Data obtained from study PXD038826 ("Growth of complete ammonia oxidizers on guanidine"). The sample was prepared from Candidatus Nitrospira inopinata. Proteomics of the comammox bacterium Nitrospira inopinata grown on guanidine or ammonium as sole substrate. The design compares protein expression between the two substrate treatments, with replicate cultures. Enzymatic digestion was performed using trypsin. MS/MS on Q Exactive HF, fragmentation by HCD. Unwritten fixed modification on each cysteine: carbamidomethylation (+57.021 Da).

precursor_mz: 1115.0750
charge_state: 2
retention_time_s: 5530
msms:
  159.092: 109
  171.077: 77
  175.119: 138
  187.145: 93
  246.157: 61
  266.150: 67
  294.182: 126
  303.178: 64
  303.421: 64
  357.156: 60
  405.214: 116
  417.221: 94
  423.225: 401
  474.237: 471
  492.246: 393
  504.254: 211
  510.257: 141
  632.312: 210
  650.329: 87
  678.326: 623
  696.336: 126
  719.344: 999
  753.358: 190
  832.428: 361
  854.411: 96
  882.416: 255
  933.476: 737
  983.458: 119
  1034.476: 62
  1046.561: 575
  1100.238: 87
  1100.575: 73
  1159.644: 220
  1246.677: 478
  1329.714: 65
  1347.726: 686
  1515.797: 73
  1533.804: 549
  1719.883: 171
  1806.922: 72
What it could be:
1. [Gln->pyro-Glu]-QPITSWWTSLLTLSQSNQR [0.99]
Elemental formula: C100H153N27O31
Monoisotopic mass: 2228.1226 Da
Mass error: +5.8 ppm
Intensity explained: 85%
Bonds covered: 15 of 18
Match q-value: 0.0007
Source protein: Putative Vitamin B12 transporter BtuB (NITINOP_2550, A0A0S4L0I7)
Location: 292-310
Observed mass: 2228.135 Da
Order not fixed by the main ion series: Q1-T4
Assigned peaks: 175.119 y1 | 303.178 y2 | 417.221 y3 | 504.254 y4 | 632.312 y5 | 719.344 y6 | 832.428 y7 | 933.476 y8 | 1046.561 y9 | 1159.644 y10 | 1246.677 y11 | 1347.726 y12 | 1533.804 y13 | 1719.883 y14 | 1806.922 y15 | 423.225 b4 | 510.257 b5 | 696.336 b6 | 882.416 b7 | 983.458 b8 | 1329.714 y12-H2O | 1515.797 y13-H2O | 405.214 b4-H2O | 492.246 b5-H2O | 678.326 b6-H2O | 294.182 a3 | 159.092 Imm-W